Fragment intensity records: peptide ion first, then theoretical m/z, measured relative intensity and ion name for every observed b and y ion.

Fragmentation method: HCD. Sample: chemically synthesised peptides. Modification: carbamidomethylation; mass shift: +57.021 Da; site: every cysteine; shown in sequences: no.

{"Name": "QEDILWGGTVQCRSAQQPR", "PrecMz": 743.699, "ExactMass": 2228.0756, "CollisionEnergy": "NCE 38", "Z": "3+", "peaks": [[815.8857, 100, "b14²⁺"], [815.8970, 100, "y14²⁺"], [722.8573, 95, "y13²⁺"], [872.4390, 69, "y15²⁺"], [986.4945, 38, "y17²⁺"], [272.1717, 26, "y2"], [175.1190, 23, "y1"], [373.1354, 22, "b3"], [686.3580, 22, "y6"], [928.9810, 16, "y16²⁺"], [694.3466, 16, "y12²⁺"], [258.1085, 12, "b2"], [599.3260, 8, "y5"], [615.3120, 8, "y10²⁺"], [528.2889, 6, "y4"], [665.8359, 6, "y11²⁺"], [400.2303, 4, "y3"]]}

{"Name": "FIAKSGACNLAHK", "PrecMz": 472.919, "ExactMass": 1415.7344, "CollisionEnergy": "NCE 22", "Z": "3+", "peaks": [[578.7982, 100, "y11²⁺"], [635.3403, 14, "y12²⁺"], [261.1598, 11, "b2"], [543.2797, 4, "y10²⁺"], [355.2088, 3, "y3"], [479.2322, 3, "y9²⁺"], [957.4571, 3, "y9"], [582.3358, 3, "y5"], [147.1128, 2, "y1"], [468.2929, 2, "y4"], [418.2102, 2, "b8²⁺"], [475.2317, 1, "b9²⁺"], [284.1717, 1, "y2"], [371.6869, 1, "y6²⁺"], [742.3665, 1, "y6"], [675.3824, 1, "b7"], [531.7737, 1, "b10²⁺"], [291.6715, 1, "y5²⁺"], [870.4250, 1, "y8"], [332.1969, 1, "b3"], [435.7162, 1, "y8²⁺"], [949.4560, 1, "b9"], [407.2054, 1, "y7²⁺"]]}

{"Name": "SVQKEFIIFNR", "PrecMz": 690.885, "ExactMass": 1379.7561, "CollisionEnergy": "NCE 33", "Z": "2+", "peaks": [[938.5094, 100, "y7"], [809.4669, 74, "y6"], [1066.6044, 52, "y8"], [549.3143, 37, "y4"], [662.3984, 30, "y5"], [436.2303, 21, "y3"], [187.1077, 19, "b2"], [1194.6630, 18, "y9"], [572.3038, 16, "b5"], [533.8058, 15, "y8²⁺"], [315.1663, 14, "b3"], [175.1190, 12, "y1"], [597.8351, 11, "y9²⁺"], [289.1619, 7, "y2"], [719.3723, 6, "b6"], [832.4564, 4, "b7"], [647.3693, 3, "y10²⁺"], [443.2613, 3, "b4"]]}

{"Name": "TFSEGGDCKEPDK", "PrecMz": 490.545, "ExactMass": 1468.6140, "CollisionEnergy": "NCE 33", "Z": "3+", "peaks": [[611.2562, 100, "y11²⁺"], [503.2189, 56, "y9²⁺"], [359.1925, 54, "y3"], [1005.4306, 39, "y9"], [388.6840, 24, "y6²⁺"], [249.1234, 24, "b2"], [147.1128, 24, "y1"], [567.7402, 18, "y10²⁺"], [684.7905, 12, "y12²⁺"], [776.3607, 11, "y6"], [262.1397, 11, "y2"], [488.2351, 10, "y4"], [948.4091, 8, "y8"], [474.7082, 6, "y8²⁺"], [616.3301, 6, "y5"], [336.1554, 3, "b3"]]}

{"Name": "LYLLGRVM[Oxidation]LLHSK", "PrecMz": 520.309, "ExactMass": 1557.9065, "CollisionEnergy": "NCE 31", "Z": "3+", "peaks": [[641.8868, 100, "y11²⁺"], [585.3448, 40, "y10²⁺"], [277.1547, 28, "b2"], [723.4185, 27, "y12²⁺"], [528.8028, 22, "y9²⁺"], [234.1448, 8, "y2"], [371.2037, 6, "y3"], [390.2387, 5, "b3"], [147.1128, 4, "y1"], [484.2878, 1, "y4"], [1075.6333, 1, "b9"], [597.3719, 1, "y5"], [744.4073, 1, "y6"], [481.7782, 1, "b8²⁺"], [1056.5983, 1, "y9"]]}

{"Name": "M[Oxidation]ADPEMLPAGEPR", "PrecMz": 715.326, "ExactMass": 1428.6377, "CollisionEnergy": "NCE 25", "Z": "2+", "peaks": [[1096.5455, 100, "y10"], [626.3256, 89, "y6"], [334.1067, 52, "b3"], [804.3267, 39, "b7"], [219.0798, 34, "b2"], [548.7764, 17, "y10²⁺"], [272.1717, 16, "y2"], [1211.5725, 13, "y11"]]}